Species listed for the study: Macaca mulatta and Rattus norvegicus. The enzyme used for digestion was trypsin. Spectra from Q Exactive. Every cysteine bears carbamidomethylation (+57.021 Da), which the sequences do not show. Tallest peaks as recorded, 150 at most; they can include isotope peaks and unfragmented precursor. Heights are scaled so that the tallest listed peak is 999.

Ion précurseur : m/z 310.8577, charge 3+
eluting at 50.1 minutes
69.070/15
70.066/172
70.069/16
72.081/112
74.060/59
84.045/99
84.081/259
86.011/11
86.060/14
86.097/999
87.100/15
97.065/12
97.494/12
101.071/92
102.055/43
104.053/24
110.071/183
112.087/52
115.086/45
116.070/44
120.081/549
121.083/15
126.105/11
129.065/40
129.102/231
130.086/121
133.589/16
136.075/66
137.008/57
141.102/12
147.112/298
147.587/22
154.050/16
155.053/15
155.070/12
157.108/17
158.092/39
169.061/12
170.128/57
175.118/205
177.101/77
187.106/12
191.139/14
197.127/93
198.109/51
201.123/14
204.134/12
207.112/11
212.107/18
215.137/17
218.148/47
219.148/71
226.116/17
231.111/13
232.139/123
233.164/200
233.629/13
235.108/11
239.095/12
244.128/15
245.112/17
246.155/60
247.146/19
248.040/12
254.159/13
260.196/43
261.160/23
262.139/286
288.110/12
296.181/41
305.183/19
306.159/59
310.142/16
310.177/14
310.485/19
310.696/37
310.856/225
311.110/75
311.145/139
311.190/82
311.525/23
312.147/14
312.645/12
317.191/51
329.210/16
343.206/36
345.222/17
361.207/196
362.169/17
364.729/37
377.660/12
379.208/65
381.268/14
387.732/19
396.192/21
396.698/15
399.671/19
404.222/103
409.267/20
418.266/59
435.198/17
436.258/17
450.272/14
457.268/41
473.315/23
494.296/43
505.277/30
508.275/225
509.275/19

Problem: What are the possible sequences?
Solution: RRITSAAR (prob. 0.99)

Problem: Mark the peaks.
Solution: [(74.06, "imm. T"), (86.10, "imm. L/I"), (87.10, "imm. L/I+i"), (112.09, "imm. R-NH3"), (157.11, "b2^2"), (158.09, "y1-NH3"), (175.12, "y1"), (246.16, "y2"), (296.18, "b2-NH3"), (305.18, "prec-NH3^3"), (310.86, "prec^3"), (311.19, "prec^3+i"), (311.53, "prec^3+2i"), (317.19, "y3"), (343.21, "b6^2"), (387.73, "y7^2"), (404.22, "y4"), (409.27, "b3-NH3"), (505.28, "y5")]

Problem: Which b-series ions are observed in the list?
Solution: b2 and b6.

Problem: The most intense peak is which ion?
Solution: m/z 86.097 is due to imm. L/I, that is, the immonium ion of leucine or isoleucine.

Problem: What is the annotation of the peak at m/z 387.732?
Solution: Peak m/z 387.732 -> y7^2: the last 7 residues (RITSAAR), charge 2+.